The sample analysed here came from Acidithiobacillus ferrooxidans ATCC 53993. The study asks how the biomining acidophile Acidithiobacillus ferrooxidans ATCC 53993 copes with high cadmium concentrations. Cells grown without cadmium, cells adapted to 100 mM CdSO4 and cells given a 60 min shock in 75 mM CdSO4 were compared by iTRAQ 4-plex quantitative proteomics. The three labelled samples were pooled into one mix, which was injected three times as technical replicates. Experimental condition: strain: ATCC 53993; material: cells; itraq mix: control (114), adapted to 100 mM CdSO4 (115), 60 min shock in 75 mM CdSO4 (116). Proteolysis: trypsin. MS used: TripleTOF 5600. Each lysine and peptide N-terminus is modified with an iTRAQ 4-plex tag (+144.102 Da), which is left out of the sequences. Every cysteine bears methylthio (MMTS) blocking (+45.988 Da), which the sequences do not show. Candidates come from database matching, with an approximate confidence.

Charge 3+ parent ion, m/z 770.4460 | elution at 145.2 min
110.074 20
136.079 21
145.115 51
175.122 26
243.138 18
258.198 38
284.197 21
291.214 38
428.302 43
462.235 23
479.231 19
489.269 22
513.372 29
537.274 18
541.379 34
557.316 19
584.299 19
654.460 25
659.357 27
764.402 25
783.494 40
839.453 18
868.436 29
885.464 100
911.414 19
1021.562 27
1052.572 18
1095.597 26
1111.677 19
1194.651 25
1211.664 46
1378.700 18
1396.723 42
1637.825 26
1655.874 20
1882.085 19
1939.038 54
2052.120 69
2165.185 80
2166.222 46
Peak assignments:
175.122 y1
885.464 y8
1211.664 y11
1655.874 y15
1939.038 y18
2052.120 y19
258.198 b1
428.302 b3
541.379 b4
654.460 b5
783.494 b6
868.436 y8-NH3
1095.597 y10-NH3
1194.651 y11-NH3
1396.723 y13-NH3
1637.825 y15-H2O
ID: LLGLLEISDVARPESAQVVR
Posterior probability: 0.90
Could also be: none in contention
Monoisotopic mass: 2308.3236 Da
Cleavages seen: 9 of 19
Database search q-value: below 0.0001
From protein: P-type Cu(+) transporter (cadA, A0A2W1KKS6)
Location: 616-635
Observed mass: 2308.316 Da
Order not shown by the fragments: I7-D9, V10-R12, P13-V19